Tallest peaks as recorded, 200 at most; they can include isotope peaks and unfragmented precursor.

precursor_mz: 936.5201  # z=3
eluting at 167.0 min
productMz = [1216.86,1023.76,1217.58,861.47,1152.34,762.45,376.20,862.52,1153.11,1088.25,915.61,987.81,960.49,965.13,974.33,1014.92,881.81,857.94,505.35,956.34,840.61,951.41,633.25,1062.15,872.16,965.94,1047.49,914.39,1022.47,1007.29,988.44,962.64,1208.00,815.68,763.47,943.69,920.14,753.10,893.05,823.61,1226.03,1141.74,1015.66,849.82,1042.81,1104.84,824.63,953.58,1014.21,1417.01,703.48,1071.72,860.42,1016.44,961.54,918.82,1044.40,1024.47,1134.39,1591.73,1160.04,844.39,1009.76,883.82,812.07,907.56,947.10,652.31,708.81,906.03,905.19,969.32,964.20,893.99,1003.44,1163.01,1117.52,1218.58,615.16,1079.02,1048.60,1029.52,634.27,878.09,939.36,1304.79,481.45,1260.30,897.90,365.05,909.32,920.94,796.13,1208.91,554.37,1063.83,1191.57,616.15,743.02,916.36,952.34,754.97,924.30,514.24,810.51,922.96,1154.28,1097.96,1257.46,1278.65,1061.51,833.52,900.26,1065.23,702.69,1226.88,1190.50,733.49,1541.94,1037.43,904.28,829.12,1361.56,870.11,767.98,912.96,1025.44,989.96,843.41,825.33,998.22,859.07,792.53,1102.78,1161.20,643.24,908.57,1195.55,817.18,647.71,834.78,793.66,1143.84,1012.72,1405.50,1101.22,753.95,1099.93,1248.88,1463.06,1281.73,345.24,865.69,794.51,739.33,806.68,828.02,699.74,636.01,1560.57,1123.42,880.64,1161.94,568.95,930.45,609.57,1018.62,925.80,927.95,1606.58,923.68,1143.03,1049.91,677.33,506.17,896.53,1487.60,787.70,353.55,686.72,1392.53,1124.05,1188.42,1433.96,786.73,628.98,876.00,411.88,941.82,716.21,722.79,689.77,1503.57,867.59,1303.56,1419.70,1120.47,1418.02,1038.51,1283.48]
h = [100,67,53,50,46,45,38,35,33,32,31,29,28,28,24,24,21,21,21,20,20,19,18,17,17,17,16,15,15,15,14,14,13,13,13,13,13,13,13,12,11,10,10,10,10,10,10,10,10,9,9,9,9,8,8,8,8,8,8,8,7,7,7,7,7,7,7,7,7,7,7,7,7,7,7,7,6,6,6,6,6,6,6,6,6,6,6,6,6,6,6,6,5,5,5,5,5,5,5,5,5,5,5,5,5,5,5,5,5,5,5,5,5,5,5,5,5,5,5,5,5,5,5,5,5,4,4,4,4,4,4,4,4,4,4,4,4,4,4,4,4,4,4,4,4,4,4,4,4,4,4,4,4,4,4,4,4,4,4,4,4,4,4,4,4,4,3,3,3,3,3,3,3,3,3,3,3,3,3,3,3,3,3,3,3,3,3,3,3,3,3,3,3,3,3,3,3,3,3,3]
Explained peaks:
y1+ 376.20
y2+ 505.35
y4+ 762.45
y5+ 861.47
y6+ 960.49
y7+ 1047.49
y9+ 1217.58
y12++ 753.10
b9+ 951.41
b10+ 1022.47
b12+ 1190.50
b13+ 1303.56
b20++ 974.33
b21++ 1023.76
b22++ 1088.25
b23++ 1152.34
b24++ 1216.86
y16-H2O++ 920.14
b18-H2O++ 872.16
b19-H2O++ 915.61
b20-H2O++ 965.13
y3+ or b6-NH3+ 633.25
y2+ isotope 506.17
y4+ isotope 763.47
y5+ isotope 862.52
b9+ isotope 952.34
y6+ isotope 961.54
y7+ isotope 1048.60
y9+ isotope 1218.58
First choice: AVDHINSTIAPALISSGLSVVEQEK(+229.16)
Probability: 99%
Intensity explained: 40%
Source protein: Gamma-enolase (ENO2, P09104)
Position in protein: 65-89
Species: Homo sapiens
Observed mass: 2806.538 Da

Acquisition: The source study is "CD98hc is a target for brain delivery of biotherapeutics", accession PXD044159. Sample organism: Homo sapiens. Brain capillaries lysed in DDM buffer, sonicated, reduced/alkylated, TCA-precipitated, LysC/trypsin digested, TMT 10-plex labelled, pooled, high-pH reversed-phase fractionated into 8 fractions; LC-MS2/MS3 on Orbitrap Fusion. The enzyme used for digestion was trypsin. Which instrument and fragmentation? Orbitrap Fusion and CID. Fragment tolerance: 0.5 m/z.